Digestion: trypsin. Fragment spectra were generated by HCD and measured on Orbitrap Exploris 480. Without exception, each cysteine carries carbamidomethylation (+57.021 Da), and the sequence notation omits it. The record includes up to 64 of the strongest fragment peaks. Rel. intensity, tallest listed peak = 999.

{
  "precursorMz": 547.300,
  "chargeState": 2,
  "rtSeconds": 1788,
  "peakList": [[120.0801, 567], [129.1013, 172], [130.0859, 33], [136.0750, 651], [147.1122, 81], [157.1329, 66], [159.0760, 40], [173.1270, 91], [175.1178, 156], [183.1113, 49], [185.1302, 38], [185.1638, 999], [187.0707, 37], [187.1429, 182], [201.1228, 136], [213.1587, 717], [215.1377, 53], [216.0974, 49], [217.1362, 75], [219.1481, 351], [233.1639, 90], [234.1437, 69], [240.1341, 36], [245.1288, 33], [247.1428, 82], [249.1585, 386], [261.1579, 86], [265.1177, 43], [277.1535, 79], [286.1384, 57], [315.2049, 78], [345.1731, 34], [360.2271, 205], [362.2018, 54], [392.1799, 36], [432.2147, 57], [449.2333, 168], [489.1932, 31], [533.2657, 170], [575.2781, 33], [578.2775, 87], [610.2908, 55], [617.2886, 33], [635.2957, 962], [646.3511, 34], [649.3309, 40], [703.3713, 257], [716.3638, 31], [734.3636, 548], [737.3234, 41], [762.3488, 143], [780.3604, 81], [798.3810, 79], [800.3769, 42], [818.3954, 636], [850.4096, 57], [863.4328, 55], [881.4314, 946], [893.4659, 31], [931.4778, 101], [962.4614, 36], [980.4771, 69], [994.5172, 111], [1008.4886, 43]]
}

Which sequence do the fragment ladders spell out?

The precursor is at m/z 547.300, its charge is 2+, and its neutral mass is 1092.585 Da.

In the y series, reading runs from the C-terminus and begins at water plus a proton (19.018):
y1 147.1122: +128.0944 = K
y2 234.1437: +87.0315 = S
y3 362.2018: +128.0581 = Q
y4 449.2333: +87.0315 = S
y5 578.2775: +129.0442 = E
y6 635.2957: +57.0182 = G
y7 734.3636: +99.0679 = V
y8 881.4314: +147.0678 = F
y9 994.5172: +113.0858 = L/I
The gap from the last y ion to the whole peptide (MH+) is 99.08, which corresponds to V

Beginning at a proton (1.007), read the b ions from the N-terminus:
b2 213.1587: +212.1514 = possibly L/I + V (order not shown)
b3 360.2271: +147.0684 = F

Sequence matched: VLFVGESQSK (theoretical mass 1092.582 Da). Note that the steps do not separate L from I.

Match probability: 0.99
Annotation: {"185.1638": "a2", "635.2957": "y6", "881.4314": "y8", "213.1587": "b2", "120.0801": "immonium F", "734.3636": "y7", "219.1481": "FV-CO internal", "360.2271": "b3", "129.1013": "y1-H2O", "449.2333": "y4", "994.5172": "y9", "233.1639": "LF-CO internal", "578.2775": "y5", "261.1579": "LF internal", "247.1428": "FV internal", "147.1122": "y1", "234.1437": "y2", "286.1384": "VGE internal", "362.2018": "y3", "216.0974": "SQ internal", "159.0760": "GE-CO internal", "187.0707": "GE internal", "345.1731": "y3-NH3", "130.0859": "y1-NH3", "617.2886": "y6-H2O"}